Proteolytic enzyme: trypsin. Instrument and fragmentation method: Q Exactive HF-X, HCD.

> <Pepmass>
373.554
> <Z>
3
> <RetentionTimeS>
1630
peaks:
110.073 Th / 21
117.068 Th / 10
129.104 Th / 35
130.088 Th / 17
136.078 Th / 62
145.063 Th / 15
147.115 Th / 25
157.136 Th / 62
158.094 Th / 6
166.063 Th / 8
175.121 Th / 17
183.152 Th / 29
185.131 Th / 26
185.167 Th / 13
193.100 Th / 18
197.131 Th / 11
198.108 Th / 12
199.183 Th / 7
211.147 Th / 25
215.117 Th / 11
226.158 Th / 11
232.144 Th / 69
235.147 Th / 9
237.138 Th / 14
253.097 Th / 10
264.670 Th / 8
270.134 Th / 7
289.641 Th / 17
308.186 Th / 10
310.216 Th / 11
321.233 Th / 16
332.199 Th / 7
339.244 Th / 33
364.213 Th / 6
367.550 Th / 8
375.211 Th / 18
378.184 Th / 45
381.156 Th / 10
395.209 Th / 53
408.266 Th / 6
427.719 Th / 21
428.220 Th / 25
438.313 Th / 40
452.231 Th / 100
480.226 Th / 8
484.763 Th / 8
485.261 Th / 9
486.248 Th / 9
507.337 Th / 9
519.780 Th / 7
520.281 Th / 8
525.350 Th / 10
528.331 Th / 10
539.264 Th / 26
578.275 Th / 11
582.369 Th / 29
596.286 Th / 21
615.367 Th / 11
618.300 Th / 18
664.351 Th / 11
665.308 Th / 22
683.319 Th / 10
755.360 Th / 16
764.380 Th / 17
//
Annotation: 175.121 y1 | 528.331 y4 | 264.670 y4++ | 615.367 y5 | 308.186 y5++ | 158.094 y1-NH3 | 367.550 p-H2O+++ | 136.078 Y immonium
Shortlist:
  QIYVSPQKR, fairly confident
Chemical formula: C50H83N15O14
Calculated monoisotopic mass: 1117.6244 Da
Bonds covered: 3 of 8
Measured neutral mass: 1117.640 Da
Probably co-isolated: KPIVSGSGYGR [z=3] - 226.158 b2 | 232.144 y2 | 339.244 b3 | 395.209 y3 | 438.313 b4 | 452.231 y4 | 525.350 b5 | 539.264 y5 | 582.369 b6 | 596.286 y6 | 683.319 y7